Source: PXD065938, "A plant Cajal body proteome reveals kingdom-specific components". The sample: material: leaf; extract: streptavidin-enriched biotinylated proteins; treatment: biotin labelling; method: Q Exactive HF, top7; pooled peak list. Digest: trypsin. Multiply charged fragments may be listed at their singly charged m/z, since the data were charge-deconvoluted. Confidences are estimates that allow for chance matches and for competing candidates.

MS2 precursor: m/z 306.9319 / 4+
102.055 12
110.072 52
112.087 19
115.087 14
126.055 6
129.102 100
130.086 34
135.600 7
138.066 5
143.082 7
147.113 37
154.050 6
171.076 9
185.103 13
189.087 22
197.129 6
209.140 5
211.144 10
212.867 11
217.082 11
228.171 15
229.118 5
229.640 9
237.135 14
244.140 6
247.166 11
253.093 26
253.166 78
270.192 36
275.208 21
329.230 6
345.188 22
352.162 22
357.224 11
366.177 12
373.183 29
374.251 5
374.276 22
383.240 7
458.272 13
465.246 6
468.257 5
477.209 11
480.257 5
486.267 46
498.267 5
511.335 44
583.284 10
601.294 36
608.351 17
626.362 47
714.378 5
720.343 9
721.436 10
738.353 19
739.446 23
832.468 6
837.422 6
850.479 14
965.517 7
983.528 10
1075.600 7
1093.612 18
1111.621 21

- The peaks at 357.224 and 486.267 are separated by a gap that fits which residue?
  The observed gap, 129.043, agrees with the residue mass of glutamate (E), 129.043.

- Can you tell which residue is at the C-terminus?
  Lysine, symbol K.

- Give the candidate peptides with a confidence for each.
  1. LRSEIDHVKK: confident, 99%

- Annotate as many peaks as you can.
  y1-H2O 129.10
b2-NH3 253.17
imm. H 110.07
y5 626.36
b4 486.27
y4 511.34
y1 147.11
b2 270.19
y1-NH3 130.09
int. RSE 373.18
int. DH 253.09
y6 739.45
int. SE-CO 189.09
int. DHV 352.16
y3 374.28
y2 275.21
y9 1111.62
imm. R-NH3 112.09
y9-H2O 1093.61
y5-H2O 608.35
int. VK 228.17
int. HV 237.14
y7-H2O 850.48
a4 458.27
int. IDH 366.18
imm. E 102.06
int. SE 217.08
b3 357.22
y6-H2O 721.44
b2^2 135.60
a3 329.23
int. RS 244.14
int. IDHV 465.25
int. HV-CO 209.14
b4-H2O 468.26
int. ID 229.12
int. DHVK 480.26
b6 714.38

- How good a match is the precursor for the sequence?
  -0.1 ppm, based on a calculated m/z of 306.9319.

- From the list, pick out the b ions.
  b2, b3, b4 and b6.